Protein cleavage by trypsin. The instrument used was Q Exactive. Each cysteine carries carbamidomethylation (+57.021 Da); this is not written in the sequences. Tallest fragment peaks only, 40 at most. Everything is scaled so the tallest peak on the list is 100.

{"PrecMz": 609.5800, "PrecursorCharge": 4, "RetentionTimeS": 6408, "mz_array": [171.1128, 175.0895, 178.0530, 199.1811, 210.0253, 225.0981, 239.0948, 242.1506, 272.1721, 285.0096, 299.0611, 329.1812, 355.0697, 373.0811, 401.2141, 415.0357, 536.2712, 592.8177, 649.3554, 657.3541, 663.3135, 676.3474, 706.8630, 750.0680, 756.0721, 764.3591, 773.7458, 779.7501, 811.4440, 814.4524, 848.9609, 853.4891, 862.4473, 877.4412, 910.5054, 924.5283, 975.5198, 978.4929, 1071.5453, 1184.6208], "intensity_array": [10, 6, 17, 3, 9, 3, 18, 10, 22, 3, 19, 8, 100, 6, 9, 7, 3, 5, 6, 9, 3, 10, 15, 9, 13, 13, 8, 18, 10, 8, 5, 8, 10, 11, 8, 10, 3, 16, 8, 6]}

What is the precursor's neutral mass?
The calculation (m/z − 1.00728) × 4 returns 2434.291 Da.

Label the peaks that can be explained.
y2 (272.1721); y3 (401.2141); y5 (663.3135); y6 (764.3591); y7 (877.4412); y8 (978.4929); y12++ (706.8630); b2 (171.1128); b3 (242.1506); b8 (811.4440); b9 (910.5054)

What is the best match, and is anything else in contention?
VAAQLRGDVLPLSHTITFDEPR, probability 99%

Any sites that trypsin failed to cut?
Missed cleavages: 1; C-terminal to R6.

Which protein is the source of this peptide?
Large ribosomal subunit protein eL13 (rpl-13, P91128), residues 146 to 167.

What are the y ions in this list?
y2, y3, y5, y6, y7, y8 and y12.

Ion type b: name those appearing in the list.
b2, b3, b8 and b9.